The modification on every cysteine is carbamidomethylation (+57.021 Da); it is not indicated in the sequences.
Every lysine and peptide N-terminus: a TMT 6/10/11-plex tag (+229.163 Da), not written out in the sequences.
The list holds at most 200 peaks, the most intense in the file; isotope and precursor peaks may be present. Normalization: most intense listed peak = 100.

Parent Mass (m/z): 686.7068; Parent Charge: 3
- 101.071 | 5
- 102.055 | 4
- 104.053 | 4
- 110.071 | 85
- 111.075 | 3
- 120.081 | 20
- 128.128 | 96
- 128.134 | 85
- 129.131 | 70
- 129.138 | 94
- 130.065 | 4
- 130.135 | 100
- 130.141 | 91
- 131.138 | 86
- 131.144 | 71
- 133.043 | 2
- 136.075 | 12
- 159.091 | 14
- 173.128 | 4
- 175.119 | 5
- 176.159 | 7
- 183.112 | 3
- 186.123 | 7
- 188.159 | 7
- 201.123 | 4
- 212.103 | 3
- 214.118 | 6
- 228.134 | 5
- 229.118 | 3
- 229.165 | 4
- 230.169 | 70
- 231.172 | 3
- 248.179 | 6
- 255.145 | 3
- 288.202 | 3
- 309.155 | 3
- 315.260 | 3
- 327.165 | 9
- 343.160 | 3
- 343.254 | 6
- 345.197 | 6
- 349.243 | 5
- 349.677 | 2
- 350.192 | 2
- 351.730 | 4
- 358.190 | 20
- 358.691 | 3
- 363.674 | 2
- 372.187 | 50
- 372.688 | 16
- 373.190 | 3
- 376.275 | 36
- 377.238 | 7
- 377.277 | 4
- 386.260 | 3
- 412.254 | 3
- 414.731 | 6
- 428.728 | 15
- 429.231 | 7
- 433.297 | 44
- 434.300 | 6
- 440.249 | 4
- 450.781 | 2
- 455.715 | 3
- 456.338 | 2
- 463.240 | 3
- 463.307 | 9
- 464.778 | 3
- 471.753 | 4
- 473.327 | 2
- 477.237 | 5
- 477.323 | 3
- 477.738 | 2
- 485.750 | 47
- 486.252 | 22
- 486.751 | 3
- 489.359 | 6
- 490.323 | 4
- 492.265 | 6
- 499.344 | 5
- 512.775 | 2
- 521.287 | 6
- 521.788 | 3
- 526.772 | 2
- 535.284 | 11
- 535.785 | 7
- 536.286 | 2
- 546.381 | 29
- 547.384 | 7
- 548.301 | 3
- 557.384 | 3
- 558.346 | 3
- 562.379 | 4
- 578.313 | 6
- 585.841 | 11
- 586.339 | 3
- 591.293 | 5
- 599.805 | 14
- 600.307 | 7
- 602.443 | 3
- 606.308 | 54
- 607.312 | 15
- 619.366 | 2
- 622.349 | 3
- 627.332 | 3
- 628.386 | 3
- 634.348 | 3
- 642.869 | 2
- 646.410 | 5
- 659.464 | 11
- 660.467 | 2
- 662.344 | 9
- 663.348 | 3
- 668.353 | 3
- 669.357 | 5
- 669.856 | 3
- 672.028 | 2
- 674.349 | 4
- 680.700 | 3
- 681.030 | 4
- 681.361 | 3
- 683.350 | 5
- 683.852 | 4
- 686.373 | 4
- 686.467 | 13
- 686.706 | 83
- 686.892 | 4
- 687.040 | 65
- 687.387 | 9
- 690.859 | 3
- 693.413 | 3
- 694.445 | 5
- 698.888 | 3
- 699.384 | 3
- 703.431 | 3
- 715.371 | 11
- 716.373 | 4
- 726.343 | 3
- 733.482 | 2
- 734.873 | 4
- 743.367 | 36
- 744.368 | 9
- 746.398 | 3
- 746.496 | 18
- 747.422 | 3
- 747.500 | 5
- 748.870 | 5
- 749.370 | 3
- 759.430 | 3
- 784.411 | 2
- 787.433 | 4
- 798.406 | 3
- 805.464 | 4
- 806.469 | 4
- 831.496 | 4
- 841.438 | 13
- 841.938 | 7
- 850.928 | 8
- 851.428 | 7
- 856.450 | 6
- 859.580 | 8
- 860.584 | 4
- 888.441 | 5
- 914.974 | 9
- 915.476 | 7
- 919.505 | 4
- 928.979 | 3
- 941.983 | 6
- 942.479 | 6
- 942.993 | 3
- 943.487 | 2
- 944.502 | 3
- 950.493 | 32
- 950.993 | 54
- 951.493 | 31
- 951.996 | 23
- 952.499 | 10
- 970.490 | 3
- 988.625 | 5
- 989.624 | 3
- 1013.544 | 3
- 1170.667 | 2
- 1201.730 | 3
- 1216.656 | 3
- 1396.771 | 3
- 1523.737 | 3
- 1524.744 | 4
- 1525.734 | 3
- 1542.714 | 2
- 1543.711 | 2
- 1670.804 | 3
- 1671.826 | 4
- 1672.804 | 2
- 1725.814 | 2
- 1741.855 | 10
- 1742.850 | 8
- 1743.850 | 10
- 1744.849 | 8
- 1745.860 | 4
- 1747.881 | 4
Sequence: no peptide assigned

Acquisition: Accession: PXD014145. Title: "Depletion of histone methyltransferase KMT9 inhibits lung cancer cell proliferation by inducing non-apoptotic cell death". Source species: Homo sapiens. Conditions of this sample: strain: A549; material: cells; time: 3 days after transfection; medium: DMEM with 10% fetal calf serum; mixed conditions: siControl and siKMT9alpha knock-down, 4 replicates each. Enzyme: trypsin. The measurements used Q Exactive as the mass spectrometer and HCD for fragmentation.